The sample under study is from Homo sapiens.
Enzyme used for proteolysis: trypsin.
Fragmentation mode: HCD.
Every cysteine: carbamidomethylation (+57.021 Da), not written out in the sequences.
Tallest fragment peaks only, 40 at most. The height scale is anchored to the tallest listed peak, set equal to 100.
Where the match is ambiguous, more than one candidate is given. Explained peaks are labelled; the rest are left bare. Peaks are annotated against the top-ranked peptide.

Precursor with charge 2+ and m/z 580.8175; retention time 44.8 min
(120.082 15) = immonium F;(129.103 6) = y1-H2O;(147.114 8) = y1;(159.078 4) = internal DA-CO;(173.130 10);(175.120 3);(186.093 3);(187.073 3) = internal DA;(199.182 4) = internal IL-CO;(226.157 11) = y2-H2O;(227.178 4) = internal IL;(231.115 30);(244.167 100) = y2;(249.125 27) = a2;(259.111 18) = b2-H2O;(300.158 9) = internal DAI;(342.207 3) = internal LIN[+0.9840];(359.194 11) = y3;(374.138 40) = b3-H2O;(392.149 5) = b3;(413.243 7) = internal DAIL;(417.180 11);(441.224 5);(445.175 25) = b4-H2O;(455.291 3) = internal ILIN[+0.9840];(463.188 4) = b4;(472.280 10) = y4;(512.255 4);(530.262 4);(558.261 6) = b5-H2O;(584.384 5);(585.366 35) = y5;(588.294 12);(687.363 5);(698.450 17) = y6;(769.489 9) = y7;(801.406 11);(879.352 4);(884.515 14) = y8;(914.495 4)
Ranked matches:
1) EFDAILIN[+0.9840]PK (very high)
PTMs: deamidation on N8 | Molecular formula: C54H85N11O17 | Intensity explained: 78% | Bond coverage: 8 of 9 | Species: Homo sapiens | Precursor neutral mass: 1159.620 Da | Residues the ladder does not order: E1-F2